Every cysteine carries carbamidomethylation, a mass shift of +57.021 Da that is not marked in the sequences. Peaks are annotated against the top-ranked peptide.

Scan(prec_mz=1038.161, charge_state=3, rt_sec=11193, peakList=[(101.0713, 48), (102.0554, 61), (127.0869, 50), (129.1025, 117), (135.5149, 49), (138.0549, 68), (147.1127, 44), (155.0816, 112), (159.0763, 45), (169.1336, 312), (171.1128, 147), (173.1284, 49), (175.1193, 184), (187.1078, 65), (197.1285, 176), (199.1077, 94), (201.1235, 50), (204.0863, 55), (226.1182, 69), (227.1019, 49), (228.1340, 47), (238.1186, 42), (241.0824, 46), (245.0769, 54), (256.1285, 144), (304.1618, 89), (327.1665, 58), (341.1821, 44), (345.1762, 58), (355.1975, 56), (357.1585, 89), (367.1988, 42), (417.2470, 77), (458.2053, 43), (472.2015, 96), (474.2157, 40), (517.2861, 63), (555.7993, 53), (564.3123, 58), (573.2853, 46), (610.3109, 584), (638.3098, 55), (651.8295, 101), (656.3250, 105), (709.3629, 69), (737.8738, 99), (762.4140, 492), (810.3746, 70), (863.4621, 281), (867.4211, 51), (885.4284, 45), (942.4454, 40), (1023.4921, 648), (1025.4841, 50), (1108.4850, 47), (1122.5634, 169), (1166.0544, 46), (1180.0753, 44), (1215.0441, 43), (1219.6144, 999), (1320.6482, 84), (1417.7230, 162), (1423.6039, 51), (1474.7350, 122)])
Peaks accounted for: 101.0713: immonium Q, 102.0554: immonium E, 127.0869: int GP-CO, 155.0816: int GP, 159.0763: int GT, 169.1336: int PV-CO, 171.1128: int PT-CO, 173.1284: int TV-CO, 175.1193: y1, 187.1078: b2, 197.1285: int PV, 199.1077: int PT, 201.1235: int TV, 226.1182: b3-H2O, 227.1019: int PE, 238.1186: int GPT-H2O, 256.1285: int GPT, 304.1618: y2, 327.1665: b4-H2O, 345.1762: b4, 355.1975: int PEK, 357.1585: int PVC, 417.2470: y3, 458.2053: int TPVC, 564.3123: y4, 573.2853: b6, 610.3109: y10++, 651.8295: y11-H2O++, 656.3250: b7-H3PO4, 709.3629: y12++, 737.8738: y13++, 762.4140: y6, 863.4621: y7, 1023.4921: y8, 1108.4850: b10, 1122.5634: y9, 1180.0753: y21++, 1219.6144: y10, 1320.6482: y11, 1417.7230: y12, 1474.7350: y13
Peptide matches: {"VSGTLDT[Phospho]PEKTVDSQGPTPVCTPTFLER": 0.90}
Mods: phosphorylation on T7; Chemical formula: C130H211N34O50PS; Calculated mass: 3111.4472 Da; Observed mass: 3111.461 Da

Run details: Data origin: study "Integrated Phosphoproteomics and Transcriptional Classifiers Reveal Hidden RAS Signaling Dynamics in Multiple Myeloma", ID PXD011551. Derived from Homo sapiens. The sample: health: multiple myeloma; strain: AMO-1; extract: phosphopeptide enrichment (Fe3+-IMAC). Digestion of the proteins employed trypsin. Setup: Q Exactive Plus, HCD.